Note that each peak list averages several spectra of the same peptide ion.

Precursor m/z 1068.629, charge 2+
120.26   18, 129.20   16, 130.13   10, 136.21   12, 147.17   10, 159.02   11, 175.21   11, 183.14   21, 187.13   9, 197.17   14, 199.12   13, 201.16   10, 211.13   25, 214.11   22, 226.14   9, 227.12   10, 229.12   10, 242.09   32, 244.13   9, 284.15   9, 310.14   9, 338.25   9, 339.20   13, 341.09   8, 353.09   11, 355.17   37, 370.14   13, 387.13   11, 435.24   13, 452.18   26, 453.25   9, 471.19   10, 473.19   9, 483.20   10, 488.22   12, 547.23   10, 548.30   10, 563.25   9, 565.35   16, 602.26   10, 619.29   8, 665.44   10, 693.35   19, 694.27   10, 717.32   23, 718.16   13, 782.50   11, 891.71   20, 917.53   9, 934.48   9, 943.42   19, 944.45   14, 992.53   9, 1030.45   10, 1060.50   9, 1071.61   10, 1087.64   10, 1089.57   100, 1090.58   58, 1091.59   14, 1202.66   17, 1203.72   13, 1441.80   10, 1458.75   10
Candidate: QLLPLLQQLPPLYMDLIK
Confidence: 99%
Competing matches: none close
Intensity explained: 49%; Bonds covered: 12 of 17; Residues whose order the peaks leave open: Q1-L2, P11-L12, D15-I17
What each peak is: 147.17 = y1, 488.22 = y4, 619.29 = y5, 782.50 = y6, 992.53 = y8, 1089.57 = y9, 1202.66 = y10, 1458.75 = y12, 891.71 = y15 2+, 242.09 = b2, 355.17 = b3, 452.18 = b4, 565.35 = b5, 934.48 = b8, 602.26 = y5-NH3, 338.25 = b3-NH3, 435.24 = b4-NH3, 547.23 = b5-H2O, 548.30 = b5-NH3, 917.53 = b8-NH3, 214.11 = a2, 453.25 = b4 iso1, 1090.58 = y9 iso1, 1203.72 = y10 iso1

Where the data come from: The sample comes from Zea mays. Fragmentation = HCD. Expect fragment mass errors of up to 0.5 m/z.